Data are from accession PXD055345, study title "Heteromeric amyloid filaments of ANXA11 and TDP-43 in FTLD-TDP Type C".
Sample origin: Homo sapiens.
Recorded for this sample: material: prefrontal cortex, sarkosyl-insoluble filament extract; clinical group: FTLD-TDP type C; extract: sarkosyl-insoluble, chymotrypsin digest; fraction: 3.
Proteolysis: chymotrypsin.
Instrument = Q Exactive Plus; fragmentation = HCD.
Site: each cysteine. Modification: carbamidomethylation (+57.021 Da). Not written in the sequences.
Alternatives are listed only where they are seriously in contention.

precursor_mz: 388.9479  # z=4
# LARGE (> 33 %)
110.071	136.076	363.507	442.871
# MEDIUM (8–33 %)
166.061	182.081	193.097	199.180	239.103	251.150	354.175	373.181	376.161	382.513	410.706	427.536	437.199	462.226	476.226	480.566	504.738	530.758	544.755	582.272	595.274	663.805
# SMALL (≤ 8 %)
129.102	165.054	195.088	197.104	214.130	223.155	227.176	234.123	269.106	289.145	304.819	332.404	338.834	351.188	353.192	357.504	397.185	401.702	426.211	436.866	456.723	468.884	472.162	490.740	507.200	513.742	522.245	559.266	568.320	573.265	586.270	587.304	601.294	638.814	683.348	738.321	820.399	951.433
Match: IIHGRPEKDMHGY - 99%
Modified residues: none; Elemental formula: C68H105N21O19S; Mass error: +0.6 ppm; Explained intensity: 51%; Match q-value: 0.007; Protein: Sarcosine dehydrogenase, mitochondrial (SARDH, Q9UL12); Position in protein: 428-440; Organism: Homo sapiens; Neutral mass: 1551.762 Da
Marked peaks: y11^3 442.871 | immonium H 110.071 | immonium Y 136.076 | a2 199.180 | y10^2 595.274 | y2 239.103 | y11^2 663.805 | y12^3 480.566 | y1 182.081 | IH internal 251.150 | y3 376.161 | MH internal 269.106 | y4 507.200 | y10-H2O^2 586.270 | HG internal 195.088 | IH-CO internal 223.155 | y11^4 332.404 | b2 227.176 | HGR internal 351.188 | y10^3 397.185 | GR internal 214.130 | PEKDMH internal 738.321